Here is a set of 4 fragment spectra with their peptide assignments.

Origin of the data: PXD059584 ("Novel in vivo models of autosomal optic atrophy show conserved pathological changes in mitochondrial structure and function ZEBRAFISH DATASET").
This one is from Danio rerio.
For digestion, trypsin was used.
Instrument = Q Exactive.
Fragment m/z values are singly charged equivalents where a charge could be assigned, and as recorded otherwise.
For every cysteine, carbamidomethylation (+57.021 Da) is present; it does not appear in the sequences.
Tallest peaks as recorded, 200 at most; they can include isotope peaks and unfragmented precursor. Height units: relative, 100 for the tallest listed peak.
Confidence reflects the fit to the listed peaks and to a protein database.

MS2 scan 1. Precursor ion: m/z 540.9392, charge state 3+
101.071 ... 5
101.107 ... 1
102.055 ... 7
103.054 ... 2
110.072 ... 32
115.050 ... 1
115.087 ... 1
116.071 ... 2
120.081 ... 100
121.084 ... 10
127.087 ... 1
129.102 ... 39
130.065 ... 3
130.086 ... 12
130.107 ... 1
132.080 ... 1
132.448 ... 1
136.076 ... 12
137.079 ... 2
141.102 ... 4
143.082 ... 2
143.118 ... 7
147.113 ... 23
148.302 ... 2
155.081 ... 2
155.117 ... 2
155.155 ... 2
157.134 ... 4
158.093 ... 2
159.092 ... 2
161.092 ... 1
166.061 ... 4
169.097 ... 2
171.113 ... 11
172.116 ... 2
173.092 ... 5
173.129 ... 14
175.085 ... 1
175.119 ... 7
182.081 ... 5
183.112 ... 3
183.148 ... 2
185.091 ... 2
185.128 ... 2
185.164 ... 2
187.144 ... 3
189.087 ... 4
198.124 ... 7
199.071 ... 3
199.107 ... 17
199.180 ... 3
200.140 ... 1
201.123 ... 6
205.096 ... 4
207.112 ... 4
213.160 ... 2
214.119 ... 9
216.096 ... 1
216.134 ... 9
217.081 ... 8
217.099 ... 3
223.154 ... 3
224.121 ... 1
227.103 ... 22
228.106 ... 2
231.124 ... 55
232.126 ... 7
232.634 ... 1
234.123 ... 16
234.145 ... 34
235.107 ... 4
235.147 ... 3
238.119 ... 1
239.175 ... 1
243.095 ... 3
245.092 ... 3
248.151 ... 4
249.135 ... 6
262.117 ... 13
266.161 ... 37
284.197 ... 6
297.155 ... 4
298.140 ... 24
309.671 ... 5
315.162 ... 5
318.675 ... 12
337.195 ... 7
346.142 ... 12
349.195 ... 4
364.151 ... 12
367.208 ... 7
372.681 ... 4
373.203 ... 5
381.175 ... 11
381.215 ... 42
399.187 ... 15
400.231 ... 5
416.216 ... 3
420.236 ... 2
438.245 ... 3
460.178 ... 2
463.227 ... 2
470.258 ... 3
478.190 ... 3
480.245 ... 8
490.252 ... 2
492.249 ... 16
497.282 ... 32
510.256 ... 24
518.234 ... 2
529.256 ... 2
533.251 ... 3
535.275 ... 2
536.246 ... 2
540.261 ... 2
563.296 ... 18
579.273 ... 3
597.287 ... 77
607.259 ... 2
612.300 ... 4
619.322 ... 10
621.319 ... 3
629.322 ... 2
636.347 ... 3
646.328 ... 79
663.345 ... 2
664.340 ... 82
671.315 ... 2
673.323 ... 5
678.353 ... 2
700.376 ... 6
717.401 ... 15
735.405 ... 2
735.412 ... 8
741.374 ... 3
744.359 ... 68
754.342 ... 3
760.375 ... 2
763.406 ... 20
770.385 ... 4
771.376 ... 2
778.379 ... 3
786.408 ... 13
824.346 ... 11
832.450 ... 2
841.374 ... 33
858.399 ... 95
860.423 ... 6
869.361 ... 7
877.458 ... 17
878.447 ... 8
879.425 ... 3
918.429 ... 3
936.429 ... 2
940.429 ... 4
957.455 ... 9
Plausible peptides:
1) KHPEATVNFSEFSK (confident)
Formula: C73H109N19O23
Calculated monoisotopic mass: 1619.7944 Da
Backbone bonds with an ion: 10 of 13
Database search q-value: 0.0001
Labelled peaks: 147.113: y1 | 234.145: y2 | 381.215: y3 | 510.256: y4 | 597.287: y5 | 744.359: y6 | 372.681: y6++ | 858.399: y7 | 266.161: b2 | 563.296: b5 | 664.340: b6 | 763.406: b7 | 877.458: b8 | 129.102: y1-H2O | 130.086: y1-NH3 | 216.134: y2-H2O | 492.249: y4-H2O | 579.273: y5-H2O | 841.374: y7-NH3 | 940.429: y8-NH3 | 248.151: b2-H2O | 249.135: b2-NH3 | 238.119: b4-NH3++ | 646.328: b6-H2O | 373.203: b7-H2O++ | 860.423: b8-NH3 | 101.107: a1 | 636.347: a6 | 735.412: a7 | 155.081: int AT-H2O | 173.092: int AT | 173.129: int TV-CO | 183.112: int TV-H2O | 189.087: int SE-CO | 199.071: int SE-H2O | 199.107: int PE-CO | 201.123: int TV | 207.112: int FS-CO | 214.119: int VN | 217.081: int SE | 217.099: int FS-H2O | 227.103: int PE | 234.123: int NF-CO | 235.107: int FS | 262.117: int NF | 298.140: int PEA | 346.142: int FSE-H2O | 364.151: int FSE | 399.187: int PEAT | 478.190: int NFSE | 612.300: int PEATVN | 102.055: imm(E) | 110.072: imm(H) | 120.081: imm(F) | 121.084: imm(F) isotope | 130.107: y1-H2O isotope | 228.106: int PE isotope | 235.147: y2 isotope

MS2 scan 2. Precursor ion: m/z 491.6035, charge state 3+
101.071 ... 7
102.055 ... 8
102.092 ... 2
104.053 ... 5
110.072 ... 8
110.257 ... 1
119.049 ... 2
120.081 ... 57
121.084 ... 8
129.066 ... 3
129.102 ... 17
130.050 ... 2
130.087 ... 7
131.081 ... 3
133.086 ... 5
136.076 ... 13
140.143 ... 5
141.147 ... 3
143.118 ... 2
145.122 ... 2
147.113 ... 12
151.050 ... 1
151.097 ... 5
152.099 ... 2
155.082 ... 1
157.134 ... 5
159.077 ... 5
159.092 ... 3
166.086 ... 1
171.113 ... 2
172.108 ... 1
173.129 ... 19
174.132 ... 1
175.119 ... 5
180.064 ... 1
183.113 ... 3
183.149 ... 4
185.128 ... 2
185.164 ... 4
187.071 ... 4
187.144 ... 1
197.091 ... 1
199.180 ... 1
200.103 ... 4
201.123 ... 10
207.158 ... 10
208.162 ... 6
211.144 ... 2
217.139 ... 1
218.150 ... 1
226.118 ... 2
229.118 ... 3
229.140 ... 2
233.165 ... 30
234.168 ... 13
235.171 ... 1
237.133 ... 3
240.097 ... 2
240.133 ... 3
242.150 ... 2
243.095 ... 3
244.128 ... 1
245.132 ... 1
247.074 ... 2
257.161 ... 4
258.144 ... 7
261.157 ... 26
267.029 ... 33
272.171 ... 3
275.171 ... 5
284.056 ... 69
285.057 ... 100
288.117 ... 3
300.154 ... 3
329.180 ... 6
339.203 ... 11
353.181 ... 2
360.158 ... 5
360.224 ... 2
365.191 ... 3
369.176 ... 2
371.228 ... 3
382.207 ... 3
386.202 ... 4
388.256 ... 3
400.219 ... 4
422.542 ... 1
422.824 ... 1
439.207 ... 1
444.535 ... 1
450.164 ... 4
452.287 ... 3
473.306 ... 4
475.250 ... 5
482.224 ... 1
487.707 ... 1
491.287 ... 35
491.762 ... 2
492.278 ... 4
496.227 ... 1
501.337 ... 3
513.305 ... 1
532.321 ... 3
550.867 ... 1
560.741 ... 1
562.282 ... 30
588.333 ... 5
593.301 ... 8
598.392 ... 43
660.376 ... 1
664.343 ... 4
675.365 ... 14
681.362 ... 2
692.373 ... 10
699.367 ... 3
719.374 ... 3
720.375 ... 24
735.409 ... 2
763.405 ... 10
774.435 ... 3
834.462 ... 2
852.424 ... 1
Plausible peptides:
1) SLQALGEVISAEQK (confident)
Formula: C63H109N17O23
Calculated monoisotopic mass: 1471.7882 Da
Backbone bonds with an ion: 10 of 13
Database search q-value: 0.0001
Labelled peaks: 147.113: y1 | 275.171: y2 | 475.250: y4 | 562.282: y5 | 675.365: y6 | 774.435: y7 | 201.123: b2 | 329.180: b3 | 400.219: b4 | 513.305: b5 | 699.367: b7 | 129.102: y1-H2O | 130.087: y1-NH3 | 257.161: y2-H2O | 258.144: y2-NH3 | 386.202: y3-H2O | 183.113: b2-H2O | 382.207: b4-H2O | 681.362: b7-H2O | 173.129: a2 | 101.071: imm(Q) | 102.055: imm(E) | 174.132: a2 isotope

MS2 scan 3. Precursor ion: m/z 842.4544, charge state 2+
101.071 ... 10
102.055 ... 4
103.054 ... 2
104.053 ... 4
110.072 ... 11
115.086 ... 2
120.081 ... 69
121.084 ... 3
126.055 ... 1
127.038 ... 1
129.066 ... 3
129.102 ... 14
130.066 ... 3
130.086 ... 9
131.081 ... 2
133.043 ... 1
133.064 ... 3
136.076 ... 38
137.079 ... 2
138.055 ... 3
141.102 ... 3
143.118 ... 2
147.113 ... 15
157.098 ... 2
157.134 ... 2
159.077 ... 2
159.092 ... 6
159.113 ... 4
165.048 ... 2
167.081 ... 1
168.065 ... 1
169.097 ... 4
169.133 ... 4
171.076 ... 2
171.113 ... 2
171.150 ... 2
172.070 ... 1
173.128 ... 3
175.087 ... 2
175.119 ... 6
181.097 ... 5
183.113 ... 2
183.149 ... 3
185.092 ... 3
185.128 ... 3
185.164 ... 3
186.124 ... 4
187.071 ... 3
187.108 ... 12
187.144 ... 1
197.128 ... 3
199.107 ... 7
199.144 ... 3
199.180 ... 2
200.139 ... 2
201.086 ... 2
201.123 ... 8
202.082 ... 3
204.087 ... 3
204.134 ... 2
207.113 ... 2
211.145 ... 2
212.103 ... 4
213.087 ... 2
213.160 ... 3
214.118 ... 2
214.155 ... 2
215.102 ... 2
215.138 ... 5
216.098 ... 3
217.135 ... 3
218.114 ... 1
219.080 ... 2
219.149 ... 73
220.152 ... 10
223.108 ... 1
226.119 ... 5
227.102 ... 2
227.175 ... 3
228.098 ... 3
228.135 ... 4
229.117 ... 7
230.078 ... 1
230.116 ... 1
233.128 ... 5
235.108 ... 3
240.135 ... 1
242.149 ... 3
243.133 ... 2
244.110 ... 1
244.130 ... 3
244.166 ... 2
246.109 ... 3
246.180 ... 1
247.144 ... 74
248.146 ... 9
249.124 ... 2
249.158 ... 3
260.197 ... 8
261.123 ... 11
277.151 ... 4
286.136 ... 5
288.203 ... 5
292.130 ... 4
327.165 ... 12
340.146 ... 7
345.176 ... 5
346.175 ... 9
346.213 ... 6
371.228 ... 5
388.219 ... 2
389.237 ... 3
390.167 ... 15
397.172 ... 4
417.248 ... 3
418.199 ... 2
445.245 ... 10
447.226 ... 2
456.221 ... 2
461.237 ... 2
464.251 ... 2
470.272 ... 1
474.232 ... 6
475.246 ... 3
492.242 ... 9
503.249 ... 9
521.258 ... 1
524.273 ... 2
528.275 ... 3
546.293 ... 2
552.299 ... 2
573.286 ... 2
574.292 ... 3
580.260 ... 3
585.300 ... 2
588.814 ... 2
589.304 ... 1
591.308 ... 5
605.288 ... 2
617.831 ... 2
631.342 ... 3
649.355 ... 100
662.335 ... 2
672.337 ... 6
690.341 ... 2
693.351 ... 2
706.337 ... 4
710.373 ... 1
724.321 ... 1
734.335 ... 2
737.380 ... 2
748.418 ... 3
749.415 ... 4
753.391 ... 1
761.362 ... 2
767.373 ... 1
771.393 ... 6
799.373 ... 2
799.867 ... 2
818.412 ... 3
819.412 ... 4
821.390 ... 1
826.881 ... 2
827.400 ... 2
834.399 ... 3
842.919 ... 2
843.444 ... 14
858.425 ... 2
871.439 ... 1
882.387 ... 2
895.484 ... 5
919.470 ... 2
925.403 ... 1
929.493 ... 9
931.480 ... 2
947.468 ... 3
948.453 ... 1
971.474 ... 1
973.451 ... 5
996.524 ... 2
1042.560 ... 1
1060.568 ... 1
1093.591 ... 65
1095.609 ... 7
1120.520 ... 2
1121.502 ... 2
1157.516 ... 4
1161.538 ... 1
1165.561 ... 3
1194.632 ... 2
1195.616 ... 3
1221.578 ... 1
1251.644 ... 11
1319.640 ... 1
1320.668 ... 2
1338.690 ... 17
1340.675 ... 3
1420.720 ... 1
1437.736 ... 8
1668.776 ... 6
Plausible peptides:
1) FVVSGTPTFVPYELK (confident)
Formula: C82H122N16O22
Calculated monoisotopic mass: 1682.8920 Da
Backbone bonds with an ion: 13 of 14
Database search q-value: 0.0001
Labelled peaks: 147.113: y1 | 260.197: y2 | 389.237: y3 | 552.299: y4 | 649.355: y5 | 748.418: y6 | 895.484: y7 | 996.524: y8 | 1093.591: y9 | 1194.632: y10 | 1251.644: y11 | 1338.690: y12 | 1437.736: y13 | 247.144: b2 | 346.213: b3 | 591.308: b6 | 129.102: y1-H2O | 130.086: y1-NH3 | 371.228: y3-H2O | 631.342: y5-H2O | 588.814: y10-H2O++ | 589.304: y10-NH3++ | 617.831: y11-NH3++ | 1320.668: y12-H2O | 1420.720: y13-NH3 | 710.373: y13-H2O++ | 771.393: b8-H2O | 219.149: a2 | 131.081: int GT-CO | 159.077: int GT | 159.113: int VS-CO | 169.097: int VS-H2O | 169.133: int VP-CO | 171.113: int TP-CO | 171.150: int VV-CO | 181.097: int TP-H2O | 187.108: int VS | 197.128: int VP | 199.107: int TP | 199.144: int VV | 215.138: int EL-CO | 226.119: int VSG-H2O | 228.098: int SGT-H2O | 233.128: int PY-CO | 243.133: int EL | 244.130: int VSG | 246.109: int SGT | 249.124: int TF | 261.123: int PY | 345.176: int VSGT | 346.175: int PTF | 390.167: int PYE | 445.245: int PTFV | 447.226: int TPTF | 503.249: int PYEL | 102.055: imm(E) | 120.081: imm(F) | 136.076: imm(Y) | 121.084: imm(F) isotope | 137.079: imm(Y) isotope | 220.152: a2 isotope | 248.146: b2 isotope

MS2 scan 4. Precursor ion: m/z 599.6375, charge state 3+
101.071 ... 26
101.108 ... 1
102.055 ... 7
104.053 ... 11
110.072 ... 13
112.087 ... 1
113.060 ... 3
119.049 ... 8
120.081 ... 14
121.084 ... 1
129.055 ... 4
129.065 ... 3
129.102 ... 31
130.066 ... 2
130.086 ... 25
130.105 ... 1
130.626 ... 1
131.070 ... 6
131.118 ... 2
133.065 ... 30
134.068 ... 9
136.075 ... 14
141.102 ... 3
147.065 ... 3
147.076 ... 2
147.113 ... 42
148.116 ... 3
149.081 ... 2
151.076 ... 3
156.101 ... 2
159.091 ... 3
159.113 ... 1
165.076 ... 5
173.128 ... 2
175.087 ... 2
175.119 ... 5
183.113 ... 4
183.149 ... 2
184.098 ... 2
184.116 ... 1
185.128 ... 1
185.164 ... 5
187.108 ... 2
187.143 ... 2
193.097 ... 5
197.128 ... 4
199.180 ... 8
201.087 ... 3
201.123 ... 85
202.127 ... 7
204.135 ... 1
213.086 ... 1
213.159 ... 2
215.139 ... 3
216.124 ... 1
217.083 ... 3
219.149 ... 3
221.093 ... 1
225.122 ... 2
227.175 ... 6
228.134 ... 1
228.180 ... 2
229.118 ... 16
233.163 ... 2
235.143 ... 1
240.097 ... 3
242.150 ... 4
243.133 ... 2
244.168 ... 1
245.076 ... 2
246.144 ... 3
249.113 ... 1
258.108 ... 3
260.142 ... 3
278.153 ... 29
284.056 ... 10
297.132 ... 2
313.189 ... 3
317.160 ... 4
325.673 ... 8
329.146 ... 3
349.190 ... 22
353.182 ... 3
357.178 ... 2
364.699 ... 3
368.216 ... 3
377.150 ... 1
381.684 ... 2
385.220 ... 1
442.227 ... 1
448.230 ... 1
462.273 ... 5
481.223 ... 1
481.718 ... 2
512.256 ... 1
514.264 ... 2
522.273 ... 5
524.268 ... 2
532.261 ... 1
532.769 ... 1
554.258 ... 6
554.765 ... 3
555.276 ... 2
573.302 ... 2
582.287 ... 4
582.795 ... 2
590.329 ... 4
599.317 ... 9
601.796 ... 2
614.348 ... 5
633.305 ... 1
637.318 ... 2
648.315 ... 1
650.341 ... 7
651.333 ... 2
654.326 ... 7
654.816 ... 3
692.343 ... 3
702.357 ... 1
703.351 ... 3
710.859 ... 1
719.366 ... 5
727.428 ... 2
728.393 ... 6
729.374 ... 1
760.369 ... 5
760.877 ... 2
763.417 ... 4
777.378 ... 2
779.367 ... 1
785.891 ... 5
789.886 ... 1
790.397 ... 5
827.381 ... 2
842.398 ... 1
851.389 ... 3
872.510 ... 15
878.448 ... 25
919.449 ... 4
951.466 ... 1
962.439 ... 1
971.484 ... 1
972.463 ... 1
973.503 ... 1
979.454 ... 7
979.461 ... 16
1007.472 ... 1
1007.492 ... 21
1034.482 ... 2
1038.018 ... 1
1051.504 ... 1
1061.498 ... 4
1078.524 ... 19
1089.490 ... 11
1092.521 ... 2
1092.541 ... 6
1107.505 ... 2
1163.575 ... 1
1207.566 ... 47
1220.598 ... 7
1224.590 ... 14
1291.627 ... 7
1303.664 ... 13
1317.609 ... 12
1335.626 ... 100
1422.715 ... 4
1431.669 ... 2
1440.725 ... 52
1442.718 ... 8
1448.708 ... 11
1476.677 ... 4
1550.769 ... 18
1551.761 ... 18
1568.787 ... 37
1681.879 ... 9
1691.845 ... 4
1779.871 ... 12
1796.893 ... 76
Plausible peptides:
1) DLQHRLDEAEQIAMK (confident)
Formula: C75H125N23O26S
Calculated monoisotopic mass: 1795.8887 Da
Backbone bonds with an ion: 14 of 14
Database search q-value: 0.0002
Labelled peaks: 147.113: y1 | 278.153: y2 | 349.190: y3 | 462.273: y4 | 590.329: y5 | 719.366: y6 | 919.449: y8 | 1034.482: y9 | 1303.664: y11 | 1440.725: y12 | 1568.787: y13 | 1681.879: y14 | 229.118: b2 | 357.178: b3 | 650.341: b5 | 325.673: b5++ | 763.417: b6 | 878.448: b7 | 1007.492: b8 | 1078.524: b9 | 1207.566: b10 | 1335.626: b11 | 1448.708: b12 | 760.369: b13++ | 129.102: y1-H2O | 130.086: y1-NH3 | 260.142: y2-H2O | 573.302: y5-NH3 | 702.357: y6-NH3 | 1422.715: y12-H2O | 1550.769: y13-H2O | 633.305: b5-NH3 | 317.160: b5-NH3++ | 1061.498: b9-NH3 | 1317.609: b11-H2O | 1431.669: b12-NH3 | 201.123: a2 | 1796.893: prec | 185.128: int IA | 201.087: int EA | 217.083: int DE-CO | 240.097: int EQ-H2O | 242.150: int LQ | 245.076: int DE | 258.108: int EQ | 313.189: int QIA | 329.146: int AEQ | 385.220: int RLD | 442.227: int AEQI | 514.264: int RLDE | 101.071: imm(Q) | 101.108: imm(K) | 102.055: imm(E) | 104.053: imm(M) | 110.072: imm(H) | 112.087: imm(R-NH3) | 130.105: y1-H2O isotope | 148.116: y1 isotope | 202.127: a2 isotope | 760.877: b13++ isotope | 1551.761: y13-H2O isotope